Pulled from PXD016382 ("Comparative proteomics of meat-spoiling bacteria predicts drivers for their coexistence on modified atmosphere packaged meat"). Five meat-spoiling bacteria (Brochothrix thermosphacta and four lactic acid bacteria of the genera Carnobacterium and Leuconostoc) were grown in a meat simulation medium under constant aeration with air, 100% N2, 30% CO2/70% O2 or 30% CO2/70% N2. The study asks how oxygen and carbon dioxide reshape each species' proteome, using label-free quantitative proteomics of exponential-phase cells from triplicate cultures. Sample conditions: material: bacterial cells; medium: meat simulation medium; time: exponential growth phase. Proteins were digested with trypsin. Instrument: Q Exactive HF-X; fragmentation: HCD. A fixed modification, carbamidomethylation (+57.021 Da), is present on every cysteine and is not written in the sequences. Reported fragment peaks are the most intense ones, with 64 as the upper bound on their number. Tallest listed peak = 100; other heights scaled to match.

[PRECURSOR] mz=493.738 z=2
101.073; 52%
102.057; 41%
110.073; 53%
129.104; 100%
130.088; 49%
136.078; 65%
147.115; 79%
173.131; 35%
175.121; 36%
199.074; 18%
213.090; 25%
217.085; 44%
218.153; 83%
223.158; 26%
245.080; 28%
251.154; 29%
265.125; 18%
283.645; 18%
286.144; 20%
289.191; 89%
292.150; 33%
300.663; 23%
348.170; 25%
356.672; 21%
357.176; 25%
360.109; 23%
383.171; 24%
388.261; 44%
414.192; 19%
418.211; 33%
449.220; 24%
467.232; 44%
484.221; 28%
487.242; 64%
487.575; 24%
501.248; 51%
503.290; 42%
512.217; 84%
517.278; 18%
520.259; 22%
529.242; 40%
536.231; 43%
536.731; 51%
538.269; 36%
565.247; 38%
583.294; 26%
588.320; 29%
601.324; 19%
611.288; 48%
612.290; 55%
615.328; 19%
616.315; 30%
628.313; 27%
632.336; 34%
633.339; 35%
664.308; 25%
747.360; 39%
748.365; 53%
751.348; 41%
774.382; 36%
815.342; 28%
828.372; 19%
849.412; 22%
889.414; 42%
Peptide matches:
- PDGEAGIGDR | 85%
- something unlisted | 15%
PTMs: none
Elemental formula: C39H63N13O17
Calculated mass: 985.4465 Da
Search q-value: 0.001
Protein match: P-type Ca(2+) transporter (RAK27_10050, A0AAW9K9P9)
Species: Carnobacterium maltaromaticum
Observed mass: 985.461 Da
Peptide ends: one end was not made by the enzyme
Marked peaks: [(102.057, "Imm-E"), (175.121, "y1"), (213.090, "b2"), (286.144, "y6-NH3^2+"), (517.278, "y5"), (588.320, "y6"), (774.382, "y8"), (889.414, "y9")]